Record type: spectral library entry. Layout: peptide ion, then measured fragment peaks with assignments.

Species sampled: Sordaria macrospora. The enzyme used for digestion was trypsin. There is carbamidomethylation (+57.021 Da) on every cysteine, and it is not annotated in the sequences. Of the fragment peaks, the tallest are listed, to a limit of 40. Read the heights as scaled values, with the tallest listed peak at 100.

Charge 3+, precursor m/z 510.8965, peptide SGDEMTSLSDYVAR
710.347(100) = y6
508.287(65) = y4
623.314(47) = y5
345.224(24) = y3
136.076(22) = imm Y
246.156(18) = y2
175.119(15) = y1
823.434(14) = y7
260.088(11) = b3
910.465(10) = y8
690.238(10) = b7-H2O
145.061(9) = b2
245.077(9) = int DE
173.129(8) = int SL-CO
389.131(8) = b4
672.228(7)
692.335(7) = y6-H2O
366.130(6) = int SDY
203.066(6) = int SD
233.124(6)
655.202(6)
251.102(6)
892.445(5) = y8-H2O
708.254(5) = b7
444.175(5)
229.130(5) = y2-NH3
201.123(4) = int SL
175.071(4) = int SD-CO
371.120(4) = b4-H2O
233.095(4) = int MT
520.170(4) = b5
302.099(4) = int GDE
687.242(4)
157.061(4)
603.205(4) = b6-H2O
559.194(4)
376.118(3) = int DEM
654.219(3)
427.145(3)
805.417(3) = y7-H2O
Probability correct: 0.99

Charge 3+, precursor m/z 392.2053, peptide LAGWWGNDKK
86.097(100) = imm L/I
159.092(64) = imm W
747.379(60) = y6
561.299(39) = y5
537.279(32)
157.134(24) = a2
216.113(20) = int GW-CO
219.149(18)
244.107(17) = int GW
120.081(17)
132.081(16)
275.207(15) = y2
129.102(14) = y1-H2O
130.065(13)
187.087(11)
990.469(9)
390.207(9)
185.128(8) = b2
684.344(8)
84.080(8) = imm K-NH3
315.146(8) = int AGW
1061.517(8) = y9
473.173(6)
288.204(6)
147.113(6) = y1
601.276(5)
730.350(5) = y6-NH3
247.145(4)
504.279(3) = y4
149.024(3)
729.359(3)
130.087(3) = y1-NH3
129.595(3) = y2-NH3++
467.235(3) = y7++
374.194(2) = y6++
85.040(2)
226.119(2)
456.148(2)
174.131(2)
335.696(2)
Probability correct: 0.99

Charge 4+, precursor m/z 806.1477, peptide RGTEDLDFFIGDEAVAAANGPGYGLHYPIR
1081.494(100) = b9
934.426(61) = b8
787.358(43) = b7
1172.618(42) = y10
1556.785(41) = y15
1229.643(39) = y11
1194.580(35) = b10
1343.684(32) = y12
1485.751(29) = y14
1414.723(28) = y13
385.255(26) = y3
855.482(25) = y7
548.319(18) = y4
1366.618(15) = b12
685.382(14) = y5
1053.502(13) = a9
1655.862(12) = y16
2027.979(12) = y20
1566.704(11) = b14
1495.671(10) = b13
1018.547(8) = y8
1539.782(7) = y15-NH3
1166.579(7) = a10
1251.594(7) = b11
559.246(7) = b5
302.098(7) = int GDE
1075.565(6) = y9
373.135(6) = int GDEA
1726.904(6) = y17
1397.697(6) = y13-NH3
798.465(5) = y6
415.182(5) = int IGDE
286.139(5) = int IGD
245.077(5) = int ED
316.113(4) = int DEA
1326.647(4) = y12-NH3
597.795(3) = b10++
1101.499(3)
2010.957(3) = y20-NH3
242.150(3) = int AVA
Probability correct: 0.99